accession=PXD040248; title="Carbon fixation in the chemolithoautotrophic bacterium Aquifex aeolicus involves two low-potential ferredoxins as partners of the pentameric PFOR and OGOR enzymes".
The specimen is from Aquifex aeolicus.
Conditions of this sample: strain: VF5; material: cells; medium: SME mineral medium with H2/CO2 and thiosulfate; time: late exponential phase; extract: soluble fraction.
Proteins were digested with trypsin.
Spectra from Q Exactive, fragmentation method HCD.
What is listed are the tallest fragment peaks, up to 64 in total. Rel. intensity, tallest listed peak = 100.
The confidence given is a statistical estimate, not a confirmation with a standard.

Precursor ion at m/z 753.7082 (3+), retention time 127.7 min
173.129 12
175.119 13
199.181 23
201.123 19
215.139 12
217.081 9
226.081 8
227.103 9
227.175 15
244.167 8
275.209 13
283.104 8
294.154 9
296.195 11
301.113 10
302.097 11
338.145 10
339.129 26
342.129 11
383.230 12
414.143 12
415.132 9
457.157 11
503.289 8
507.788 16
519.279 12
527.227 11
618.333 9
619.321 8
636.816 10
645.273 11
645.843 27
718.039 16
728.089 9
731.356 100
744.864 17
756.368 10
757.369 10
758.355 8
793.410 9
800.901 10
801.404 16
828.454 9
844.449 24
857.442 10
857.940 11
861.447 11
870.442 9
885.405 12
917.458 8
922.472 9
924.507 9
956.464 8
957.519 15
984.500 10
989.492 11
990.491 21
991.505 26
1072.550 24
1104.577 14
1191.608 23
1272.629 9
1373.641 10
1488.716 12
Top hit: ENGMIIIN[Deamidated]SDVDIIPDEDKK - fairly high, 95%
Backbone bonds with an ion: 10 of 19; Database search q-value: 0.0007; From protein: Ferredoxin oxidoreductase gamma subunit (forG2, O67231); Position in protein: 96-115; Species: Aquifex aeolicus; Neutral mass: 2258.103 Da; Order not shown by the fragments: E1-G3, M4-I5, N8-V11, P15-D16, E17-D18
Identified fragments:
y6+ 731.36
y7+ 844.45
y9+ 1072.55
y13++ 744.86
y14++ 801.40
y8+ 957.52
y2+ 275.21
y13+ 1488.72
y4+ 519.28
b4-H2O+ 414.14
y15++ 857.94
b5-H2O+ 527.23
int(PDE) 342.13
int(PDED) 457.16
b3+ 301.11
b4-NH3+ 415.13
b2-H2O+ 226.08
b3-H2O+ 283.10